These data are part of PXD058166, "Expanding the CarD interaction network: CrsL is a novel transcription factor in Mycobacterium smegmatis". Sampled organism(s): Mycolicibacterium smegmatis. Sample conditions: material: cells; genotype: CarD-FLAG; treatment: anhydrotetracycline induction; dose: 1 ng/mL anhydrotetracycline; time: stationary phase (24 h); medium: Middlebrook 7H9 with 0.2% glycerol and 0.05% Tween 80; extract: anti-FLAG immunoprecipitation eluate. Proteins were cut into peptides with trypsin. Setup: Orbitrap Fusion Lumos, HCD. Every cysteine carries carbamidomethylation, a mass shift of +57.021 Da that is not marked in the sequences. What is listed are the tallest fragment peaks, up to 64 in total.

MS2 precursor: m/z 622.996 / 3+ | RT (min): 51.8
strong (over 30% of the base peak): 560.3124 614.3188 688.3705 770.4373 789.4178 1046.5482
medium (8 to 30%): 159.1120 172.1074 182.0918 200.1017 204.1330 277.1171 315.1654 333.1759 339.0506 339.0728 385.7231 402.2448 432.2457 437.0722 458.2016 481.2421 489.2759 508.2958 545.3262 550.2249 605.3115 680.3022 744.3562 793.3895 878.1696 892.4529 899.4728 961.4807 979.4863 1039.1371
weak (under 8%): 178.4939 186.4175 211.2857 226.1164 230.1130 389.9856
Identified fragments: internal GAA (200.1017), internal TGA (230.1130), internal SGIG (315.1654), y4 (402.2448), b9-H2O 2+ (481.2421), y5 (489.2759), y6 (560.3124), y7-NH3 (614.3188), b6 (680.3022), y8 (688.3705), y9 (789.4178), b7 (793.3895), b8 (892.4529), b9-H2O (961.4807), b9 (979.4863)
Candidate sequences:
- KAFSDMLVSVTGAASGIGR	99%
PTMs: none; Chemical formula: C80H135N23O26S; Calculated monoisotopic mass: 1865.9669 Da; Explained intensity: 50%; Cleavages seen: 9 of 18; From protein: Short-chain dehydrogenase/reductase SDR (ephD, I7G4S9); Measured neutral mass: 1865.966 Da; Stretches of unproven order: K1-M6, G12-A13, G16-R19